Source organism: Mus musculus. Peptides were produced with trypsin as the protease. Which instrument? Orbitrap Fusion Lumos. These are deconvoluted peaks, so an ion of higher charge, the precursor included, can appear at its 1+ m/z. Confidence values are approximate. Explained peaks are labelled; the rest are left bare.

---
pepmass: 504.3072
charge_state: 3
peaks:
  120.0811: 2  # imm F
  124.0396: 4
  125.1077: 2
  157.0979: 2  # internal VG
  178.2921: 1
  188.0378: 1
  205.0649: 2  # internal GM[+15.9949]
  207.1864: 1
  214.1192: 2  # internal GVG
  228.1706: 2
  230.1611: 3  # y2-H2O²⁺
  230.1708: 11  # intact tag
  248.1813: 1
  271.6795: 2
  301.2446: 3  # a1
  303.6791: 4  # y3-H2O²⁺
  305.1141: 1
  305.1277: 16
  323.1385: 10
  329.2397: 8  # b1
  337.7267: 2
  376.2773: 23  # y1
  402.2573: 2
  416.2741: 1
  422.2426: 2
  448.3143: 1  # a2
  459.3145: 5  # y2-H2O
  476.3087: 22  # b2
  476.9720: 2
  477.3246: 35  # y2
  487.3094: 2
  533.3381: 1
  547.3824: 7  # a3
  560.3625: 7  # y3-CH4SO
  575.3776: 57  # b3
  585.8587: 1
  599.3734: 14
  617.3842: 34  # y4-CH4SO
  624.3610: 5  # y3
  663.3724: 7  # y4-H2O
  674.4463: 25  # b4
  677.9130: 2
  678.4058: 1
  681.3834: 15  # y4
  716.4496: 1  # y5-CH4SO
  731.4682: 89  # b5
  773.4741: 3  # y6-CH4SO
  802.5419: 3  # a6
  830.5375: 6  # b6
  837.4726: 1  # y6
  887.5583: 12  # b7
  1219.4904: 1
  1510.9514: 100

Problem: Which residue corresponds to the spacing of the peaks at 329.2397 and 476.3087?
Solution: Observed difference: 147.0690. Matching residue: phenylalanine (F). Residue mass: 147.0684.

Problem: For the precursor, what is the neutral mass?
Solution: 1509.900 Da, the result of (m/z minus 1.00728) times 3.

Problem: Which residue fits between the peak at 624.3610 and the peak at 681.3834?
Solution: With a residue mass of 57.0215, glycine (G) matches the gap of 57.0224.

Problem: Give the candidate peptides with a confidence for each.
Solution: [+229.1629]-VFVVGVGM[+15.9949]TK[+229.1629]
ID confidence: 0.99
Next best: -